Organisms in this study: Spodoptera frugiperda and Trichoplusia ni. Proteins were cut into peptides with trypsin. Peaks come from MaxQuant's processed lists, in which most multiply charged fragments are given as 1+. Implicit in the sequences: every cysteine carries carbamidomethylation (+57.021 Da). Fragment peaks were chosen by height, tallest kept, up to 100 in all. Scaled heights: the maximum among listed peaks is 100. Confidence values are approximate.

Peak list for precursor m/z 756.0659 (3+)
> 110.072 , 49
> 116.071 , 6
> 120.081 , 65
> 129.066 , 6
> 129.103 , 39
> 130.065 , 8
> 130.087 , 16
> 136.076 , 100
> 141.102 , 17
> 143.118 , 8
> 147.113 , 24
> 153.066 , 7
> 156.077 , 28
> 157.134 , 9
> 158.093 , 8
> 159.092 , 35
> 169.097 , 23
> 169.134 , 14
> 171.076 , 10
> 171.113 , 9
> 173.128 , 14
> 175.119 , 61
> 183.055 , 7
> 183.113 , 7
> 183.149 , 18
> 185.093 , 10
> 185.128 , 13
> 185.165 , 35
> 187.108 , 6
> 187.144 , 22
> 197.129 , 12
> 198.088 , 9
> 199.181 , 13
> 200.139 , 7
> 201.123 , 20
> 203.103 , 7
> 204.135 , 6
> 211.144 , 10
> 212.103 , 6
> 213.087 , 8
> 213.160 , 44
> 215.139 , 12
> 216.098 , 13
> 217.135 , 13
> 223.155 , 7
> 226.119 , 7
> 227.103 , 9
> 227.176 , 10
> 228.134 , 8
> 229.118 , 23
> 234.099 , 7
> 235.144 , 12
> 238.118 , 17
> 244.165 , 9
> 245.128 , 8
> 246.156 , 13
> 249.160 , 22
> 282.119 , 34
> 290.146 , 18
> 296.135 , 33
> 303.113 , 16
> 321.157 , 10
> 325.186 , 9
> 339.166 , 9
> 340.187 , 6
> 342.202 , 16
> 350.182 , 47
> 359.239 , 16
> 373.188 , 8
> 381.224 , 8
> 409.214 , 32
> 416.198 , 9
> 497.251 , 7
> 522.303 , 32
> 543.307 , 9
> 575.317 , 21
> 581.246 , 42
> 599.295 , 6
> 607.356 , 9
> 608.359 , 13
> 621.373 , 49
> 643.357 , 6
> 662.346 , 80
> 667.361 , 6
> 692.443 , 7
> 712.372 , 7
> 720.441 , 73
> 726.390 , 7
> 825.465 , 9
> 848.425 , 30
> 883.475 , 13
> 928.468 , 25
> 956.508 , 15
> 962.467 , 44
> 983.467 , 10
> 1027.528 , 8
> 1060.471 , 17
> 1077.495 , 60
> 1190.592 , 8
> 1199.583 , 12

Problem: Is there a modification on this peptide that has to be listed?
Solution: None.

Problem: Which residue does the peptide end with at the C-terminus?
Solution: R = arginine.

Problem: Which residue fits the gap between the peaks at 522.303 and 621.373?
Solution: They sit 99.070 apart, and that matches valine (V) (residue mass 99.068).

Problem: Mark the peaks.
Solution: 175.119 is y1; 246.156 is y2; 359.239 is y3; 575.317 is y5; 662.346 is y6; 848.425 is y7; 962.467 is y8; 1077.495 is y9; 296.135 is b3; 522.303 is b5; 621.373 is b6; 720.441 is b7; 158.093 is y1-NH3; 1060.471 is y9-NH3; 692.443 is a7; 110.072 is imm(H); 159.092 is imm(W)

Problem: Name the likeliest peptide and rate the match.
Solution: GTHLIVVPASTLDNWSSELAR [99%]

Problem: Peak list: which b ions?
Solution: b3, b5, b6 and b7.

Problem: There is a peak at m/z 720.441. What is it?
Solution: The peak at m/z 720.441 is the ion b7, which here means the first 7 residues (GTHLIVV), charge 1+.

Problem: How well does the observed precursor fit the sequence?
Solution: That is an error of +0.2 ppm, since the calculated m/z is 756.0657.

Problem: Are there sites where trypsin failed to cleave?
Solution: No, none.